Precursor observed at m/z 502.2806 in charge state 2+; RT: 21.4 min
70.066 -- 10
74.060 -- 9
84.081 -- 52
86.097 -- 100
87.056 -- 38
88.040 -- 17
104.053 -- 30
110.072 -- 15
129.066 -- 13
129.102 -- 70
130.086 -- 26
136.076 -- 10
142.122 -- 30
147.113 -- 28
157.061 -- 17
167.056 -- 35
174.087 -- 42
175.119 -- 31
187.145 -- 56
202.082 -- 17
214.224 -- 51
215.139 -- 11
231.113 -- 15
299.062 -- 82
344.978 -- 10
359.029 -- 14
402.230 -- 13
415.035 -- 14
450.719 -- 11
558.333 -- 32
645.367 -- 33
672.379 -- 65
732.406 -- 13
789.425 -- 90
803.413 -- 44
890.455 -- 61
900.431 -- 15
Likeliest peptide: LTGSSGQVVR
ID confidence: 0.99
Modified residues: none | Formula: C41H74N14O15 | Calculated mass: 1002.5458 Da | Precursor mass error: +0.8 ppm | Intensity explained: 36% | Stretches of unproven order: G6-V9
Assigned peaks:
74.060  imm(T)
86.097  imm(L/I)
175.119  y1
187.145  a2
215.139  b2
558.333  y5
645.367  y6
732.406  y7
789.425  y8
890.455  y9

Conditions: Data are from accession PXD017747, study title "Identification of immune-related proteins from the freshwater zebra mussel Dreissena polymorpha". The sample under study is from Dreissena polymorpha. The digestion used trypsin. Recorded on Q Exactive HF.